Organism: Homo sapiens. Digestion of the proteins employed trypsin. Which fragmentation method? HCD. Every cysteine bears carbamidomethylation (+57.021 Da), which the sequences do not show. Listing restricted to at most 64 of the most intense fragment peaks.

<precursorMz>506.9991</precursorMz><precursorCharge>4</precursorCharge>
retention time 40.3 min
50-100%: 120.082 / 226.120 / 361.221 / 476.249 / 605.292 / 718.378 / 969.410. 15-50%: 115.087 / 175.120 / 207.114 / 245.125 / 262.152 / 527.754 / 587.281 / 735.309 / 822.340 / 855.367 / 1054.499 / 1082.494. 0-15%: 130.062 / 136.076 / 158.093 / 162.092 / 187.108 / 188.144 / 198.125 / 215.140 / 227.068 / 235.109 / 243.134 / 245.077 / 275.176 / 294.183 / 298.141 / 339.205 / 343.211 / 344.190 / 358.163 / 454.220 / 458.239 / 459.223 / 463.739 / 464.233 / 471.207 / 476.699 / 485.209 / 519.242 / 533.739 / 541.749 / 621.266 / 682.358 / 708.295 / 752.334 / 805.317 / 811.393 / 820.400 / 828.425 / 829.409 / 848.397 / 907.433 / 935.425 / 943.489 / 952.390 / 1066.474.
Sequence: FSGYREDNIPQLEDVSR
Reliability: almost certain
Alternative assignments: none in contention
PTMs: none | Monoisotopic mass: 2023.9599 Da | Share of listed intensity explained: 77% | Backbone bonds with an ion: 10 of 16 | From protein: Tyrosine 3-monooxygenase (TH, P07101) | Protein positions: 292-308 | Protein's organism: Homo sapiens | Precursor neutral mass: 2023.967 Da | Residues whose order the peaks leave open: F1-S2, G3-D7, P10-Q11
Interpreted peaks: 175.120 y1, 262.152 y2, 361.221 y3, 476.249 y4, 605.292 y5, 718.378 y6, 943.489 y8, 235.109 b2, 855.367 b7, 969.410 b8, 485.209 b8 2+, 1082.494 b9, 541.749 b9 2+, 158.093 y1-NH3, 245.125 y2-NH3, 343.211 y3-H2O, 458.239 y4-H2O, 459.223 y4-NH3, 587.281 y5-H2O, 828.425 y7-H2O, 829.409 y7-NH3, 463.739 y8-NH3 2+, 952.390 b8-NH3, 476.699 b8-NH3 2+, 207.114 a2, 1054.499 a9, 187.108 int(VS), 198.125 int(PQ-CO), 215.140 int(LE-CO), 226.120 int(PQ), 227.068 int(ED-H2O), 243.134 int(LE), 245.077 int(ED), 339.205 int(IPQ), 358.163 int(LED), 120.082 immonium F, 136.076 immonium Y